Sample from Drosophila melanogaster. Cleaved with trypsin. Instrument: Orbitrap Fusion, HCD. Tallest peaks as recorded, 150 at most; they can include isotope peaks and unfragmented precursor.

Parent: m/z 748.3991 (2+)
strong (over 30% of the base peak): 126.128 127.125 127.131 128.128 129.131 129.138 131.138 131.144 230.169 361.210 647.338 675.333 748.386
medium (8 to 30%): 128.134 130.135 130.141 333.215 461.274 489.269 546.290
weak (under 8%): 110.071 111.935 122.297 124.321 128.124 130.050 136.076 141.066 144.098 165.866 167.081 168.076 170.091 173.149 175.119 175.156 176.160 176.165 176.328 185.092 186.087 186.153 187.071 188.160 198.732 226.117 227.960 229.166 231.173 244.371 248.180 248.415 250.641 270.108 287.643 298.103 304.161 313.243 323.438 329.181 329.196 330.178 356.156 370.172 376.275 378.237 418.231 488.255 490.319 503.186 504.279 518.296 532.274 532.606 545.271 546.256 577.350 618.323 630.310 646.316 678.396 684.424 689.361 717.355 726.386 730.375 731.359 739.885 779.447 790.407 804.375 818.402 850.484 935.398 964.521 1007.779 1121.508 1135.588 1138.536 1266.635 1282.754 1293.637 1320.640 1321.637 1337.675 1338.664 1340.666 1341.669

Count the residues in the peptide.
Number of residues: 10.

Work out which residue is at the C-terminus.
Lysine (K)

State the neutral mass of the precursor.
1494.784 Da [(m/z − 1.00728) × 2].

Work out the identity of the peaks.
376.28 -> y1 | 490.32 -> y2 | 577.35 -> y3 | 678.40 -> y4 | 779.45 -> y5 | 850.48 -> y6 | 964.52 -> y7 | 1135.59 -> y9 | 361.21 -> b1 | 418.23 -> b2 | 532.27 -> b3 | 646.32 -> b4 | 717.36 -> b5 | 818.40 -> b6 | 333.22 -> a1 | 504.28 -> a3 | 618.32 -> a4 | 689.36 -> a5 | 790.41 -> a6 | 739.89 -> parent-NH3(2+) | 230.17 -> cleaved tag | 126.13 -> reporter ion | 127.13 -> reporter ion | 127.13 -> reporter ion | 128.12 -> reporter ion | 128.13 -> reporter ion | 128.13 -> reporter ion | 129.13 -> reporter ion | 129.14 -> reporter ion | 130.14 -> reporter ion | 130.14 -> reporter ion | 131.14 -> reporter ion | 131.14 -> reporter ion | 231.17 -> cleaved tag 13C

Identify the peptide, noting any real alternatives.
[TMT6plex]-MGNNATTSNK[TMT6plex] (prob. 0.99)

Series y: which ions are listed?
y1, y2, y3, y4, y5, y6, y7 and y9.

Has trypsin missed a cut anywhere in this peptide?
There are none.

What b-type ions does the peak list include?
b1, b2, b3, b4, b5 and b6.

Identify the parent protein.
cAMP-dependent protein kinase catalytic subunit 1 (Pka-C1, P12370), residues 1 to 10.